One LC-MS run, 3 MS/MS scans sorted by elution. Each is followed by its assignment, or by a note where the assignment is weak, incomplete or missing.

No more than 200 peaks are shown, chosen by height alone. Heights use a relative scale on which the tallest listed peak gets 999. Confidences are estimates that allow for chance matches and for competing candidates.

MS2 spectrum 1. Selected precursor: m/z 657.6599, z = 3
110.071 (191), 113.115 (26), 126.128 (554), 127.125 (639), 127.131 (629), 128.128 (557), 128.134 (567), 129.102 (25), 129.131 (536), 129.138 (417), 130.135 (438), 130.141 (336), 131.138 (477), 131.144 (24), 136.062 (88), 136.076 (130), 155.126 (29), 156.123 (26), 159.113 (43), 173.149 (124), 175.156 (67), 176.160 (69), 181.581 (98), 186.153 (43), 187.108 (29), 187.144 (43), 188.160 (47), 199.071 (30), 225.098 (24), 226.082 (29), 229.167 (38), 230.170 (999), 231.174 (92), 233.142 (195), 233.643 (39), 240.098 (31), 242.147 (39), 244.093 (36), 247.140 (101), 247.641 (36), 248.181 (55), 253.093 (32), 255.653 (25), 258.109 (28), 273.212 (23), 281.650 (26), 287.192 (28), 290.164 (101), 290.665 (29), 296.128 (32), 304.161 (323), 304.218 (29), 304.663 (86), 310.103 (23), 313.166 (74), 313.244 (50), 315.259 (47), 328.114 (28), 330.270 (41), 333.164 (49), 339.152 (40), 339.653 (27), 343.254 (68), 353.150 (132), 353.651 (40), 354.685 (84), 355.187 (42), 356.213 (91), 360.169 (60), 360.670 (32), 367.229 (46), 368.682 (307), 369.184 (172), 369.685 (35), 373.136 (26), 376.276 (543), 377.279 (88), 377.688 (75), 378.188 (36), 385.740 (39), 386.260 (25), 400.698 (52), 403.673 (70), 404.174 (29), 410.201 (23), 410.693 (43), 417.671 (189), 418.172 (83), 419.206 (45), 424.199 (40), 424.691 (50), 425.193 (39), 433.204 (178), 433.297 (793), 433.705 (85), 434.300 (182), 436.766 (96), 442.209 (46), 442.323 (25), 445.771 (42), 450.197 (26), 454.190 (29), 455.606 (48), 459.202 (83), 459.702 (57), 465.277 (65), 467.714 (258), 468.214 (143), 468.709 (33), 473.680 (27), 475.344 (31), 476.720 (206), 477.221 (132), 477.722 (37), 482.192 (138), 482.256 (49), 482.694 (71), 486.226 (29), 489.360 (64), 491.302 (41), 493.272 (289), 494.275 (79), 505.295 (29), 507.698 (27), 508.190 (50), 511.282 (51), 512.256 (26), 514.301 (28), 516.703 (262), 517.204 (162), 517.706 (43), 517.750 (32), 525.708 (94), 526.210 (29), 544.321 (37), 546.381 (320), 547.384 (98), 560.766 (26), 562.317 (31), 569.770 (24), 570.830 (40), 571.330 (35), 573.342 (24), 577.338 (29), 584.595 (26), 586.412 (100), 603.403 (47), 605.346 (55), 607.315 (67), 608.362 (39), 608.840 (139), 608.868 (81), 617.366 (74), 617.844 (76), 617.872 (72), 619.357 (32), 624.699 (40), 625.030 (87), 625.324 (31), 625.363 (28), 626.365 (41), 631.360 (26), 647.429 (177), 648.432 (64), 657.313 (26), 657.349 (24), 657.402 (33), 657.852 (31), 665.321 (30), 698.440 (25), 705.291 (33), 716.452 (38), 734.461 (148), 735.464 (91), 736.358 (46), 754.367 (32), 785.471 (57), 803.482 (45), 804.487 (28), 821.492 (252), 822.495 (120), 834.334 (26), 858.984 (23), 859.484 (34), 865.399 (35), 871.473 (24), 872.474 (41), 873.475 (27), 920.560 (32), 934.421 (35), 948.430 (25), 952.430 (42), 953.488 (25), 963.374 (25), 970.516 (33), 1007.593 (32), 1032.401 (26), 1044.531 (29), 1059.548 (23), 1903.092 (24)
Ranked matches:
* (+229.16)-GS(+79.97)HNEESVSSTLGK(+229.16) with an M+1 precursor	0.99
Bonds covered: 13 of 13
Source protein: nicotinate phosphoribosyltransferase (PF3D7_0629100, C6KTC6)
Residues: 10-23
Precursor neutral mass: 1969.958 Da (M+1 peak)
Residues whose order the peaks leave open: none
Identified fragments: {"110.07": "immonium H", "126.13": "tag reporter", "127.13": "tag reporter", "127.13": "tag reporter", "128.13": "tag reporter", "128.13": "tag reporter", "129.13": "tag reporter", "129.14": "tag reporter", "130.14": "tag reporter", "130.14": "tag reporter", "131.14": "tag reporter", "131.14": "tag reporter", "159.11": "internal SV-CO", "187.11": "internal SV", "226.08": "internal NE-H2O", "230.17": "intact tag", "231.17": "intact tag isotope", "244.09": "internal NE", "247.14": "b3-H3PO4++", "247.64": "b3-H3PO4++ isotope", "287.19": "b1", "296.13": "b3++", "304.16": "b4-H3PO4++", "304.66": "b4-H3PO4++ isotope", "353.15": "b4++", "353.65": "b4++ isotope", "356.21": "b2-H3PO4", "368.68": "b5-H3PO4++", "369.18": "b5-H3PO4++ isotope", "369.69": "b5-H3PO4++ 2nd isotope", "373.14": "internal NEE", "376.28": "y1", "377.28": "y1 isotope", "417.67": "b5++", "418.17": "b5++ isotope", "433.20": "b6-H3PO4++", "433.30": "y2", "433.71": "b6-H3PO4++ isotope", "434.30": "y2 isotope", "454.19": "b2", "473.68": "b6-NH3++", "476.72": "b7-H3PO4++", "477.22": "b7-H3PO4++ isotope", "477.72": "b7-H3PO4++ 2nd isotope", "482.19": "b6++", "482.69": "b6++ isotope", "493.27": "b3-H3PO4", "494.28": "b3-H3PO4 isotope", "516.70": "b7-H2O++", "517.20": "b7-H2O++ isotope", "517.71": "b7-H2O++ 2nd isotope", "525.71": "b7++", "526.21": "b7++ isotope", "546.38": "y3", "547.38": "y3 isotope", "569.77": "b9-H3PO4++", "607.32": "b4-H3PO4", "647.43": "y4", "648.43": "y4 isotope", "705.29": "b4", "716.45": "y5-H2O", "734.46": "y5", "735.46": "y5 isotope", "736.36": "b5-H3PO4", "803.48": "y6-H2O", "804.49": "y6-H2O isotope", "821.49": "y6", "822.50": "y6 isotope", "834.33": "b5", "865.40": "b6-H3PO4", "920.56": "y7", "952.43": "b7-H3PO4", "963.37": "b6", "1007.59": "y8", "1032.40": "b7-H2O"}

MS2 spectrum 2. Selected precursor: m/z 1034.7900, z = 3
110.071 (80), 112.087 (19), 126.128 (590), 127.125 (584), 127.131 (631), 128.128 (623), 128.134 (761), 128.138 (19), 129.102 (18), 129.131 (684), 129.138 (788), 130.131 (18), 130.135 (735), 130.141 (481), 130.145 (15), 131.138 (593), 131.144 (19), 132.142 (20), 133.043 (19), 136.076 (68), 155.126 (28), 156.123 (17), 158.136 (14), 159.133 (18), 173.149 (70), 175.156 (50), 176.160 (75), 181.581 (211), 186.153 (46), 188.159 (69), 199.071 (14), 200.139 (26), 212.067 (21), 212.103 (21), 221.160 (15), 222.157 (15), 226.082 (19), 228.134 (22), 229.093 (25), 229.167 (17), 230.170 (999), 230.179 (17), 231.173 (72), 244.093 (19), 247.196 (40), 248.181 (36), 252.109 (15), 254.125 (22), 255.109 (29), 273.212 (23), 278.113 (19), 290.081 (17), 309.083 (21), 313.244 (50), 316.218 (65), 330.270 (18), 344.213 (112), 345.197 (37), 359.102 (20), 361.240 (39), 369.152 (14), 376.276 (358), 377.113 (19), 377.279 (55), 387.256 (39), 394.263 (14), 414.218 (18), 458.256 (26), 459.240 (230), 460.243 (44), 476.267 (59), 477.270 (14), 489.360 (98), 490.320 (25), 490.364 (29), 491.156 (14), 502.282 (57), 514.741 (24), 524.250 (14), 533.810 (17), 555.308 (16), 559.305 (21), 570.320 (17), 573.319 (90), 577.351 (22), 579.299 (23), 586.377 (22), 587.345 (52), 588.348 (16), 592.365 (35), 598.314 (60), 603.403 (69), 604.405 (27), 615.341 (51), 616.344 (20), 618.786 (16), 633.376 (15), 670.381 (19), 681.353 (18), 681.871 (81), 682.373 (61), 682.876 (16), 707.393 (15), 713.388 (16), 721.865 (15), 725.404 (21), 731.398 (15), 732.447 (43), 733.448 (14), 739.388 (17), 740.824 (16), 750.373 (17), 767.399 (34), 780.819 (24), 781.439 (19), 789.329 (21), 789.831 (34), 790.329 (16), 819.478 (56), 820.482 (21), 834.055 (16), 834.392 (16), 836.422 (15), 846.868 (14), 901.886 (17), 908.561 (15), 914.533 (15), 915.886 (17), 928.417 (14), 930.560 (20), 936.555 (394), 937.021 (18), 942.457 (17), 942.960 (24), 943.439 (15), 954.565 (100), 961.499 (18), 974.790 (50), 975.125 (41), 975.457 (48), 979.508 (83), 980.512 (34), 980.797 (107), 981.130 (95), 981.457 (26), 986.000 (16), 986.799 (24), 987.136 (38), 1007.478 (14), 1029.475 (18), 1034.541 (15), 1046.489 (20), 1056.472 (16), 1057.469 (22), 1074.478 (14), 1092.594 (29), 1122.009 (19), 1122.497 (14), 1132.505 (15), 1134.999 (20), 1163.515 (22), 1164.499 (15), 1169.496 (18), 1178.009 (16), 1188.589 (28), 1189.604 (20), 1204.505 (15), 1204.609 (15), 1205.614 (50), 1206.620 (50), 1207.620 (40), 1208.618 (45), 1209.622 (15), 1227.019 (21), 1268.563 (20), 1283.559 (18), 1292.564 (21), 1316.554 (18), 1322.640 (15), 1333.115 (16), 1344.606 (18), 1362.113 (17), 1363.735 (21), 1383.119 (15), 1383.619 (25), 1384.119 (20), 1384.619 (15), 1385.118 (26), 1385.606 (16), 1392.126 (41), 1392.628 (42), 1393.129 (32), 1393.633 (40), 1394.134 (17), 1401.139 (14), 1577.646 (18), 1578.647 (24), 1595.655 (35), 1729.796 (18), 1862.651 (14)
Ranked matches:
* (+229.16)-NDRM(+15.99)S(+79.97)C(+57.02)EYNEDRNIC(+57.02)SENLK(+229.16) with an M+1 precursor	0.65
* (+229.16)-NDRM(+15.99)SC(+57.02)EY(+79.97)NEDRNIC(+57.02)SENLK(+229.16) with an M+1 precursor	0.30
Source protein: Protein transport protein SEC16, putative (PF3D7_1119900, Q8IIG8)
Residues: 432-451
Precursor neutral mass: 3101.348 Da (M+1 peak)
Identified fragments, assuming the first: {"112.09": "immonium R-NH3", "126.13": "tag reporter", "127.13": "tag reporter", "127.13": "tag reporter", "128.13": "tag reporter", "128.13": "tag reporter", "128.14": "tag reporter", "129.13": "tag reporter", "129.14": "tag reporter", "130.13": "tag reporter", "130.14": "tag reporter", "130.14": "tag reporter", "130.15": "tag reporter", "131.14": "tag reporter", "131.14": "tag reporter", "132.14": "tag reporter isotope", "133.04": "immonium C(cam)", "136.08": "immonium Y", "230.17": "intact tag", "231.17": "intact tag isotope", "316.22": "a1", "344.21": "b1", "359.10": "internal C(+57.02)SE-H2O", "376.28": "y1", "377.11": "internal C(+57.02)SE", "377.28": "y1 isotope", "459.24": "b2", "460.24": "b2 isotope", "489.36": "y2", "490.36": "y2 isotope", "491.16": "internal C(+57.02)SEN", "586.38": "y3-NH3", "587.35": "a3", "588.35": "a3 isotope", "598.31": "b3-NH3", "603.40": "y3", "604.41": "y3 isotope", "615.34": "b3", "616.34": "b3 isotope", "681.87": "y9++", "682.37": "y9++ isotope", "682.88": "y9++ 2nd isotope", "732.45": "y4", "733.45": "y4 isotope", "739.39": "y10++", "819.48": "y5", "820.48": "y5 isotope", "942.46": "y13++", "942.96": "y13++ isotope", "961.50": "y6-H2O", "979.51": "y6", "980.51": "y6 isotope", "1092.59": "y7"}

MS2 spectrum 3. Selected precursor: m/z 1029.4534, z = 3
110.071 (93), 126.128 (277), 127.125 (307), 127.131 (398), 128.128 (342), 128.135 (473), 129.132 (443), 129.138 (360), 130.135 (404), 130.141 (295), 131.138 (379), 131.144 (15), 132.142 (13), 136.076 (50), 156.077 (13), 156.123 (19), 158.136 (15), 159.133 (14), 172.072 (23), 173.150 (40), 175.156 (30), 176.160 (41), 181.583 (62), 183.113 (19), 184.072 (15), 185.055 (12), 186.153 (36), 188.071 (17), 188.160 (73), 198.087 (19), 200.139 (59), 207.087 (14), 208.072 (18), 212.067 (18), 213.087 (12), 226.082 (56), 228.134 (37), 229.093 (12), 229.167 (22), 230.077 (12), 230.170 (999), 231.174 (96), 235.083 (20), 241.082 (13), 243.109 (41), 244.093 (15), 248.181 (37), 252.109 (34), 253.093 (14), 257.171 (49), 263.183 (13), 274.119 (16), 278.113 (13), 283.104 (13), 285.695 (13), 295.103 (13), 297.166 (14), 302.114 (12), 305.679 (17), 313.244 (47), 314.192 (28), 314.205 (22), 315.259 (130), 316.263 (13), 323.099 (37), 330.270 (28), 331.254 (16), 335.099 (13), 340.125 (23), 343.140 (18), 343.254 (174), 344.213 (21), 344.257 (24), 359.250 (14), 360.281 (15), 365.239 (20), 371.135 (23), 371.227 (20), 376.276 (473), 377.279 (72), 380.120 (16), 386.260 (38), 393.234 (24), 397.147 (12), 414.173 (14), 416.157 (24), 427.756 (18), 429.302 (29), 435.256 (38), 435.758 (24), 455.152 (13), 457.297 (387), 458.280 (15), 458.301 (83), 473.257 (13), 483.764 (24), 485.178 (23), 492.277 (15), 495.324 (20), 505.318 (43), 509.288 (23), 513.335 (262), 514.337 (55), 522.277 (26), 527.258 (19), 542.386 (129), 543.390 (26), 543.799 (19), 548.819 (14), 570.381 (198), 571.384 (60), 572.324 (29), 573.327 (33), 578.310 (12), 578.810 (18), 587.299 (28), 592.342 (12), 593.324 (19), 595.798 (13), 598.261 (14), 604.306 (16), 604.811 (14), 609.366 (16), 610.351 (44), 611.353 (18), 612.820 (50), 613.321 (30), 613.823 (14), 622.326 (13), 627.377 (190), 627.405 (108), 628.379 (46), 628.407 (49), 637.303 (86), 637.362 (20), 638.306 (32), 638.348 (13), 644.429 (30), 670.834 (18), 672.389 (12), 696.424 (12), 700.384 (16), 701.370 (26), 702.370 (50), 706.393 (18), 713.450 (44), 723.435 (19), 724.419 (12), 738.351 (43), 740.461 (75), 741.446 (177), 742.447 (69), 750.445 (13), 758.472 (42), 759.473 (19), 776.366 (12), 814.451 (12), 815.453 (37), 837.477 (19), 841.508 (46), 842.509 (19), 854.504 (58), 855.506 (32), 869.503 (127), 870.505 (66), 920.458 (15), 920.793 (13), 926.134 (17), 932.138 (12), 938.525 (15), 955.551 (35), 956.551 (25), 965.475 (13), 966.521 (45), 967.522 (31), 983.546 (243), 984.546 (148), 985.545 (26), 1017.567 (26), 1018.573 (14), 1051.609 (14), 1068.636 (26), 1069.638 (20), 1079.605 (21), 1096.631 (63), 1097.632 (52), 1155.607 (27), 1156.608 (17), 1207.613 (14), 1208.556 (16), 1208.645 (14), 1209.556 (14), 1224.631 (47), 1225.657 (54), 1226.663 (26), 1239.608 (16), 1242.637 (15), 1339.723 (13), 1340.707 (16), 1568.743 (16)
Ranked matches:
* (+229.16)-INIGNQNIENNDS(+79.97)S(+79.97)S(+79.97)YNINHK(+229.16)	0.95
Bonds covered: 15 of 20
Source protein: Potassium channel domain-containing protein (PF3D7_1436100, Q8ILA3)
Residues: 1024-1044
Precursor neutral mass: 3085.338 Da
Residues whose order the peaks leave open: E9-N10, N11-S15
Identified fragments: {"110.07": "immonium H", "126.13": "tag reporter", "127.13": "tag reporter", "127.13": "tag reporter", "128.13": "tag reporter", "128.14": "tag reporter", "129.13": "tag reporter", "129.14": "tag reporter", "130.14": "tag reporter", "130.14": "tag reporter", "131.14": "tag reporter", "131.14": "tag reporter", "132.14": "tag reporter isotope", "136.08": "immonium Y", "172.07": "internal GN", "200.14": "internal NI-CO", "226.08": "internal EN-H2O", "228.13": "internal NI", "229.09": "internal NN", "230.08": "internal ND", "230.17": "intact tag", "231.17": "intact tag isotope", "243.11": "internal NQ", "244.09": "internal EN", "252.11": "internal NH", "257.17": "y2++", "278.11": "internal YN", "305.68": "y3-NH3++", "314.19": "y3++", "315.26": "a1", "316.26": "a1 isotope", "343.25": "b1", "344.26": "b1 isotope", "359.25": "y1-NH3", "376.28": "y1", "377.28": "y1 isotope", "414.17": "internal GNQN", "427.76": "y5++", "429.30": "a2", "457.30": "b2", "458.30": "b2 isotope", "495.32": "y2-H2O", "509.29": "y6++", "513.34": "y2", "514.34": "y2 isotope", "542.39": "a3", "543.39": "a3 isotope", "543.80": "y7-H3PO4++", "570.38": "b3", "571.38": "b3 isotope", "609.37": "y3-H2O", "610.35": "y3-NH3", "611.35": "y3-NH3 isotope", "627.38": "y3", "627.41": "b4", "628.38": "y3 isotope", "628.41": "b4 isotope", "713.45": "a5", "723.44": "b5-H2O", "724.42": "b5-NH3", "740.46": "y4", "741.45": "b5", "742.45": "b5 isotope", "837.48": "y5-NH3", "841.51": "a6", "842.51": "a6 isotope", "854.50": "y5", "855.51": "y5 isotope", "869.50": "b6", "870.51": "b6 isotope", "955.55": "a7", "956.55": "a7 isotope", "966.52": "b7-NH3", "967.52": "b7-NH3 isotope", "983.55": "b7", "984.55": "b7 isotope", "985.55": "b7 2nd isotope", "1017.57": "y6", "1018.57": "y6 isotope", "1068.64": "a8", "1069.64": "a8 isotope", "1079.61": "b8-NH3", "1096.63": "b8", "1097.63": "b8 isotope", "1208.65": "b9-NH3", "1339.72": "b10"}

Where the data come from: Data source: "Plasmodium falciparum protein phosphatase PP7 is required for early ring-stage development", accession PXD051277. The material is from Plasmodium falciparum 3D7. Experimental condition: strain: 3D7 DiCre PP7-HA:loxP; material: schizonts (saponin-lysed parasite pellet); medium: RPMI 1640 with Albumax II in human erythrocytes; extract: SMOAC phosphopeptide enrichment, basic reversed-phase fractionation; tmt channels: vehicle (DMSO) vs rapamycin-induced PP7 disruption, 5 each; fraction: fraction 4. Digestion of the proteins employed trypsin. The spectra come from Orbitrap Eclipse, and fragmentation was by HCD.